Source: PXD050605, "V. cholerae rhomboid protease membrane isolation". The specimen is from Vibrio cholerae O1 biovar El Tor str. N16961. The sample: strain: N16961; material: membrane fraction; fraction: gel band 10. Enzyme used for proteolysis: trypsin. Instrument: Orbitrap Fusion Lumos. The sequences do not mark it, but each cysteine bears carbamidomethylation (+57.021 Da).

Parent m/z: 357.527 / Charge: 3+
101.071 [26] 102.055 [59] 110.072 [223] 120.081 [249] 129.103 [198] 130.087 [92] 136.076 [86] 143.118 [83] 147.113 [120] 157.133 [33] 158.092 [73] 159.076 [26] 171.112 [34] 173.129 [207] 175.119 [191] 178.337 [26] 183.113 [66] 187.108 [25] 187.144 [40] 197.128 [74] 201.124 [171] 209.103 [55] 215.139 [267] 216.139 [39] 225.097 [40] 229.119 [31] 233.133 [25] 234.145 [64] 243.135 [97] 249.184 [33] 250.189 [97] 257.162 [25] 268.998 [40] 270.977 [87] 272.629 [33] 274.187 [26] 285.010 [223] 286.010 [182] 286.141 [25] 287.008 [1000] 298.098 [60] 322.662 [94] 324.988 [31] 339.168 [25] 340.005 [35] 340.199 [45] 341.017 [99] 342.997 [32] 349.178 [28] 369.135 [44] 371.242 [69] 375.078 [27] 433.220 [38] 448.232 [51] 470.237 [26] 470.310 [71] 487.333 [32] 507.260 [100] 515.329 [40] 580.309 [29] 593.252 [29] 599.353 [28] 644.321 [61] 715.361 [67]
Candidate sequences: {"IELAHCLSK": "high"}
Modified residues: only the fixed ones
Formula: C46H79N13O14S
Monoisotopic mass: 1069.5590 Da
Intensity explained: 27%
Cleavages seen: 6 of 8
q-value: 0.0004
From protein: diguanylate cyclase (VC_A0049, Q9KNB6)
Residues: 13-21
Taxon: Vibrio cholerae
Interpreted peaks:
| m/z | ion |
|---|---|
| 102.055 | immonium E |
| 110.072 | immonium H |
| 129.103 | y(1)-H2O |
| 130.087 | y(1)-NH3 |
| 147.113 | y(1) |
| 215.139 | a(2) |
| 234.145 | y(2) |
| 243.135 | b(2) |
| 322.662 | y(5)++ |
| 349.178 | y(6)-H2O++ |
| 369.135 | internal-AHC |
| 470.237 | y(8)-H2O++ |
| 507.260 | y(4) |
| 644.321 | y(5) |
| 715.361 | y(6) |